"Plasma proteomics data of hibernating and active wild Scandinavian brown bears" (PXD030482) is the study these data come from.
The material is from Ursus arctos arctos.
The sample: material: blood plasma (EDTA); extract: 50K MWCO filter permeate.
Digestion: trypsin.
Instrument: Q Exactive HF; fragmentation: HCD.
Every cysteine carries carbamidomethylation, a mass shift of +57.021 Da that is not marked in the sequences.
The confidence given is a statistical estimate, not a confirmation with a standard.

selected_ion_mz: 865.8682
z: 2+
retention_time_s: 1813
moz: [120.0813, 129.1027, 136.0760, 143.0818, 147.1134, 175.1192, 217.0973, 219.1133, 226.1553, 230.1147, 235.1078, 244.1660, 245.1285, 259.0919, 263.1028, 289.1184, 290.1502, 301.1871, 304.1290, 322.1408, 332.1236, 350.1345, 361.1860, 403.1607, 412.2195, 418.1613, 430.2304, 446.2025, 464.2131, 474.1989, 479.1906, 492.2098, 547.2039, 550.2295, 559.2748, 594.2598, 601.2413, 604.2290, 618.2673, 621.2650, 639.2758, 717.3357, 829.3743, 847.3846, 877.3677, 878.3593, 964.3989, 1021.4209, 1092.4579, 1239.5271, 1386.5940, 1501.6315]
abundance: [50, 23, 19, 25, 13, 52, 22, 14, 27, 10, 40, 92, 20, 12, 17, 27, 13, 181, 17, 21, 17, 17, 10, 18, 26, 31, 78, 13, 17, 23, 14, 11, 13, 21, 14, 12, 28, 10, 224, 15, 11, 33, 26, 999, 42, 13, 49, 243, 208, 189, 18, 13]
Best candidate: AASN[Deamidated]FFAGSCVPCADR
Probability correct: 99%
Alternative assignments: none in contention
Mods: deamidation on N4; Formula: C72H107N21O25S2; Error: +1.7 ppm; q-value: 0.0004; Measured neutral mass: 1729.722 Da; Order not fixed by the main ion series: P12-C13
Labelled peaks: y9 (1021.4209), y5 (618.2673), y10 (1092.4579), y11 (1239.5271), y1 (175.1192), immonium F (120.0813), y8 (964.3989), y7 (877.3677), internal N[Deamidated]F-CO (235.1078), y6 (717.3357), y5-NH3 (601.2413), b2 (143.0818), b5-H2O (474.1989), y12 (1386.5940), internal SN[Deamidated]F (350.1345), internal SN[Deamidated]F-H2O (332.1236), a5 (464.2131), internal N[Deamidated]F (263.1028), b6-H2O (621.2650), internal FA (219.1133), y2 (290.1502), y13 (1501.6315), b5 (492.2098), b6 (639.2758), b3 (230.1147), y3 (361.1860)